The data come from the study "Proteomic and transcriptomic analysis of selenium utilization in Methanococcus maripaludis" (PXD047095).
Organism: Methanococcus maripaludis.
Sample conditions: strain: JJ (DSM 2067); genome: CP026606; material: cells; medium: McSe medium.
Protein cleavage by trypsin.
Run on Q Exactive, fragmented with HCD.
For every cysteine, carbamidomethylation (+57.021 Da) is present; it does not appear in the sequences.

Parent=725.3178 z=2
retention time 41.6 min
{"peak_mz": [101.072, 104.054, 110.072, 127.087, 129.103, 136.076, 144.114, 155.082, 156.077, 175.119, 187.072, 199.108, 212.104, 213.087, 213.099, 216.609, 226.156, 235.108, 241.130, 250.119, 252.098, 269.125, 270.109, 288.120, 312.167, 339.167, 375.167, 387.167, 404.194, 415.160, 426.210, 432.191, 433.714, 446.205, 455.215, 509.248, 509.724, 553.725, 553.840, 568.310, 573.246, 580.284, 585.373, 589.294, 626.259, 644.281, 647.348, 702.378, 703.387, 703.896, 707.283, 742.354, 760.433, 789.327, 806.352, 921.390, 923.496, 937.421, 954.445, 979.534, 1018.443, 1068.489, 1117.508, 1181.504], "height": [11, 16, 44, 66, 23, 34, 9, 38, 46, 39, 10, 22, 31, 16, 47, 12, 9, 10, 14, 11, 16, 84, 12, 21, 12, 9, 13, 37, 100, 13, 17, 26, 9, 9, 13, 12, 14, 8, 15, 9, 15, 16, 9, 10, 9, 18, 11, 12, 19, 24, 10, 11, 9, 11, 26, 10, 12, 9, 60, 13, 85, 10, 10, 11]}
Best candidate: GPNYPNYAM(ox)NVGH
Confidence: high, 99%
Mods: oxidation on M9; Monoisotopic mass: 1448.6143 Da; Precursor mass error: +4.7 ppm; Bond coverage: 10 of 12; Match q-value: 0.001; Termini: one end was not made by the enzyme; Residues whose order the peaks leave open: G1-P2, N6-Y7
Interpreted peaks:
404.19 a4
1018.44 y9
269.13 b3
127.09 a2
954.45 y9-CH4SO
213.10 y2
156.08 y1
110.07 H immonium
155.08 b2
136.08 Y immonium
212.10 internal-PN
432.19 b4
806.35 b7
644.28 y6
426.21 y4
104.05 M immonium
252.10 b3-NH3
580.28 y6-CH4SO
573.25 y5
241.13 a3
509.72 y9++
375.17 internal-PNY
415.16 b4-NH3
312.17 y3
509.25 y5-CH4SO
1181.50 y10
789.33 b7-NH3
921.39 y8
1117.51 y10-CH4SO
235.11 internal-YA
707.28 internal-PNYAM(ox)N
446.21 internal-PNYA
626.26 b6-NH3